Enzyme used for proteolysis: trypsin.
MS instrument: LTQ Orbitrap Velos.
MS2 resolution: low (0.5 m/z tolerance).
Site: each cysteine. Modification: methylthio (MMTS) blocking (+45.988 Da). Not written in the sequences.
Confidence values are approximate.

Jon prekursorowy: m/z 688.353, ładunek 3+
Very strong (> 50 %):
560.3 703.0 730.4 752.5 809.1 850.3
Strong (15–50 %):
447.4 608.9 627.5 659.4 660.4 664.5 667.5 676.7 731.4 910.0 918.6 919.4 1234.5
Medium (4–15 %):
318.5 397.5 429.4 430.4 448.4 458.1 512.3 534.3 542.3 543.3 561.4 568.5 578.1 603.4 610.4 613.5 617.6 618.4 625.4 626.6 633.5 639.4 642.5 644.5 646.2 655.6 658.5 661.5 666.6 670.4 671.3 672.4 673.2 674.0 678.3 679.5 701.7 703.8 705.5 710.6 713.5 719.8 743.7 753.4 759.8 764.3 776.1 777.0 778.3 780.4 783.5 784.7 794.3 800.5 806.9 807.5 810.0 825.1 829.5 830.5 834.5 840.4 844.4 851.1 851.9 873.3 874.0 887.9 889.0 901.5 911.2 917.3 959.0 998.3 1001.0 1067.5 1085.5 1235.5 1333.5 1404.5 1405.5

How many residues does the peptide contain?
The peptide has 20 residues.

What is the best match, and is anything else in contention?
* IIGIDLGTTNSCVAVLENGK - secure, 99%

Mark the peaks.
447.4,y4
448.4,y4 iso1
512.3,b5
534.3,b11-18^2
542.3,y5-18
543.3,b11^2 or y5-17
560.3,y5
561.4,y5 iso1
608.9,b12-18^2
625.4,b6
658.5,b13-18^2
659.4,y6
660.4,y6 iso1
667.5,b13^2
703.0,b14^2
719.8,y14^2
730.4,y7
731.4,y7 iso1
752.5,b15^2
783.5,b8
809.1,b16^2
825.1,y16-18^2
829.5,y8
830.5,y8 iso1
910.0,y18-18^2
959.0,b19^2
1067.5,b11-18
1085.5,b11
1234.5,b12
1235.5,b12 iso1

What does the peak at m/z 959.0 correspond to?
m/z 959.0 = b19^2; the first 19 residues (IIGIDLGTTNSCVAVLENG), charge 2+.

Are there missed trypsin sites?
No, none.